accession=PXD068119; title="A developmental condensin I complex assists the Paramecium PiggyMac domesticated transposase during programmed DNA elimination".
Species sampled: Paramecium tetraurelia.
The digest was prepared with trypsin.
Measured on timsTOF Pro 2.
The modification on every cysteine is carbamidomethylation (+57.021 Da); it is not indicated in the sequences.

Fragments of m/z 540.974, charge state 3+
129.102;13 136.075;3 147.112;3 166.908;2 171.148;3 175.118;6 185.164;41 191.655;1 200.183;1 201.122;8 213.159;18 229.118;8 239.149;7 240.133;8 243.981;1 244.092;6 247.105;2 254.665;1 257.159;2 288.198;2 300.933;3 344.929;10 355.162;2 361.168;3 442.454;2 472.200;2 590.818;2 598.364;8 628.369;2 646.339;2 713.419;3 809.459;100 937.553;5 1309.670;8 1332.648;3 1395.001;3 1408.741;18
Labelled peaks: 175.12 [y1 +R], 288.20 [y2 +I], 598.36 [y5 +PNV], 809.46 [y7 +PN], 937.55 [y8 +K], 590.82 [y10(2+) +DQ], 1309.67 [y11 +E], 1408.74 [y12 +V], 213.16 [b2 +IV], 646.34 [y11-H2O(2+)], 185.16 [a2], 201.12 [int(VE-CO)], 229.12 [int(VE)], 244.09 [int(DQ)], 257.16 [int(QK)], 472.20 [int(VEDQ)]
Likeliest peptide: IVVEDQKPNPNVIR
Confidence in the match: 99%
Next best: -
Theoretical neutral mass: 1619.8995 Da | Matched intensity: 75% | Bonds covered: 8 of 13 | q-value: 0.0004 | Source protein: DNA/RNA-binding protein Alba-like domain-containing protein (GSPATT00033275001, A0BY05) | Position in protein: 10-23 | Observed mass: 1619.900 Da | Stretches of unproven order: I1-V2, D5-Q6, P8-N9, P10-V12